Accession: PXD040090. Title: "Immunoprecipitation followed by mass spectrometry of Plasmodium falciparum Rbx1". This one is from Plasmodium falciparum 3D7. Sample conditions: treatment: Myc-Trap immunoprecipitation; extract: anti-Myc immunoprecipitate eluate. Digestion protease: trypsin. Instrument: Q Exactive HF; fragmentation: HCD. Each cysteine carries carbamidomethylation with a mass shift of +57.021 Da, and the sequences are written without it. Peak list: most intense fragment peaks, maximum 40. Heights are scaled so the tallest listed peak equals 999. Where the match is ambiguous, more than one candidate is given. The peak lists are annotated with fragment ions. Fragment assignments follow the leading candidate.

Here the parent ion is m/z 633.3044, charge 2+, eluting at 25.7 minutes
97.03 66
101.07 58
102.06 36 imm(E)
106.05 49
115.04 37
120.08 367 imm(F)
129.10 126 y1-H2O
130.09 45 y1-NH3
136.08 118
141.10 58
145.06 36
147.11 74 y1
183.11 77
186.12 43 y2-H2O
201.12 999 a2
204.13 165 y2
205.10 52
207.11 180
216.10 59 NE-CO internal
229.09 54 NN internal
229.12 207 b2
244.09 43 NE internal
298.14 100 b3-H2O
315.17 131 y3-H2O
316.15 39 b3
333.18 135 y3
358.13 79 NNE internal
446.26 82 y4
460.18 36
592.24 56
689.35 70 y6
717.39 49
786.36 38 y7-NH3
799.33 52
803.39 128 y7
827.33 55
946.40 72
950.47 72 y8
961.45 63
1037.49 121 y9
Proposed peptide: DLSFNNEIEGK
Conf.: confident, 99%
Theoretical neutral mass: 1264.5935 Da
Precursor mass error: +0.6 ppm
Share of listed intensity explained: 74%
Bond coverage: 8 of 10
Organism: Plasmodium falciparum
Observed mass: 1264.594 Da